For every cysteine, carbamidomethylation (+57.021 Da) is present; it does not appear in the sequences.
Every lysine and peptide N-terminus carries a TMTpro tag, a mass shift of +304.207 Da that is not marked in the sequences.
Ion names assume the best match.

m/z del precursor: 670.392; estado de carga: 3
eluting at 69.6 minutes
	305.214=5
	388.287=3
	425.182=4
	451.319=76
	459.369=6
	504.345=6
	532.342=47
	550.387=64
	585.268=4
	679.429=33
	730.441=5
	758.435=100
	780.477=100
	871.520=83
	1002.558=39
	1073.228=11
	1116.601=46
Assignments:
b4	758.44
y4	780.48
b5	871.52
y1	451.32
y2	550.39
b2	532.34
b7	1116.60
b6	1002.56
y3	679.43
a2	504.35
a4	730.44
intact tag	305.21
internal-PEIMN	585.27
Likeliest peptide: NLPEIMNITEVK 99%
Modifications: only the fixed ones
Intensity explained: 96%
Bond coverage: 9 of 11
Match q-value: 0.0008
Protein's organism: Homo sapiens
Measured neutral mass: 2008.154 Da
Order not fixed by the main ion series: N1-L2, P3-E4

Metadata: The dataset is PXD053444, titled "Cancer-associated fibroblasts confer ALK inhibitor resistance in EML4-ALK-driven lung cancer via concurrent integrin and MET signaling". Taxonomy: Homo sapiens. Sample conditions: run type: fraction series; extract: whole proteome (no phospho-enrichment); tmt channels: vehicle (DMSO) or ALK inhibitor (AL1), monoculture or coculture with fibroblasts, 4 replicates each; fraction: 18. The digest was prepared with trypsin. Note that the instrument was Q Exactive.